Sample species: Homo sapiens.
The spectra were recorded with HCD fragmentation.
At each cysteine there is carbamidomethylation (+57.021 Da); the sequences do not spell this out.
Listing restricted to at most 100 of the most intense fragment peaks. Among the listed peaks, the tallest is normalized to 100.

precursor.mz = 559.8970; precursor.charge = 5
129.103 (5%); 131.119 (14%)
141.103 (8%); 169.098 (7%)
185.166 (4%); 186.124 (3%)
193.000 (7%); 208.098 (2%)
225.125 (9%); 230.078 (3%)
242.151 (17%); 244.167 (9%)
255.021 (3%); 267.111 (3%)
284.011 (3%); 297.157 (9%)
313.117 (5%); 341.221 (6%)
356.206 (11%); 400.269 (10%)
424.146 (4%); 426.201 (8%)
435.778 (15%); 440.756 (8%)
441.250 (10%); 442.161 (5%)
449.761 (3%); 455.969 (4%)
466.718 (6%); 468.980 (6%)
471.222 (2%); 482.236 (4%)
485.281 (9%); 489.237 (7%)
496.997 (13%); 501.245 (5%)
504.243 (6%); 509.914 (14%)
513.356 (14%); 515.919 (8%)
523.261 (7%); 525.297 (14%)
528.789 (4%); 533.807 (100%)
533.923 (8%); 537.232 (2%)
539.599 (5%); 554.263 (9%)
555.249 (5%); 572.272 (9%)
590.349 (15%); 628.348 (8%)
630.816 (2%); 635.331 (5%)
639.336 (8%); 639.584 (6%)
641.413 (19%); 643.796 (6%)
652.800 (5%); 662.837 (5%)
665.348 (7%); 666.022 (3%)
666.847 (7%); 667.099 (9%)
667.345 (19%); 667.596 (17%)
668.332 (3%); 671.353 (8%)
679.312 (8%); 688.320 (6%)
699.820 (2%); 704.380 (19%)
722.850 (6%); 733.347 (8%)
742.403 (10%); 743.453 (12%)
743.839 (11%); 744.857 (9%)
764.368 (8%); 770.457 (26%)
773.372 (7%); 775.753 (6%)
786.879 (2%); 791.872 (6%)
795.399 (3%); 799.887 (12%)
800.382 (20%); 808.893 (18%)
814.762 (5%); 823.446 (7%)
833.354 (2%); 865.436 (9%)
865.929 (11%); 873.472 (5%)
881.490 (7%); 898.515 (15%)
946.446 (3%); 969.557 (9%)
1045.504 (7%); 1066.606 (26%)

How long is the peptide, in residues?
A total of 24 residues.

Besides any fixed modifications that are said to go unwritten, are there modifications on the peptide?
No, none to report.

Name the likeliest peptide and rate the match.
LQNDTLVEHHEQTALPAQEQLRPK
Estimated confidence: firm

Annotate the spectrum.
129.103 is y1-H2O; 141.103 is internal PA-CO; 169.098 is internal PA; 225.125 is b2-NH3; 230.078 is internal ND; 242.151 is b2; 244.167 is y2; 267.111 is internal EH; 297.157 is internal PAQ; 356.206 is y9^3+; 400.269 is y3; 426.201 is internal PAQE; 440.756 is y7-H2O^2+; 441.250 is y7-NH3^2+; 449.761 is y7^2+; 471.222 is b4; 482.236 is b12^3+; 485.281 is y8^2+; 513.356 is y4; 515.919 is b13^3+; 525.297 is y9-NH3^2+; 533.807 is y9^2+; 539.599 is b14^3+; 554.263 is b5-H2O; 555.249 is b5-NH3; 572.272 is b5; 590.349 is y10^2+; 641.413 is y5; 667.345 is b6-H2O; 668.332 is b6-NH3; 671.353 is y17^3+; 704.380 is y18^3+; 722.850 is b12^2+; 764.368 is b13-H2O^2+; 770.457 is y6; 773.372 is b13^2+; 775.753 is y20^3+; 799.887 is b14-H2O^2+; 800.382 is b14-NH3^2+; 808.893 is b14^2+; 865.436 is b15^2+; 873.472 is y15^2+; 881.490 is y7-NH3; 898.515 is y7; 969.557 is y8; 1066.606 is y9

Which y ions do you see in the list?
y2, y3, y4, y5, y6, y7, y8, y9, y10, y15, y17, y18 and y20.

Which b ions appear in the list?
b2, b4, b5, b12, b13, b14 and b15.

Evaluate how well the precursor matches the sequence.
We calculate m/z 559.8945, so the error is +4.4 ppm.

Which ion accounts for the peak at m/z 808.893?
You are looking at b14^2+ at m/z 808.893, which corresponds to the first 14 residues (LQNDTLVEHHEQTA), charge 2+.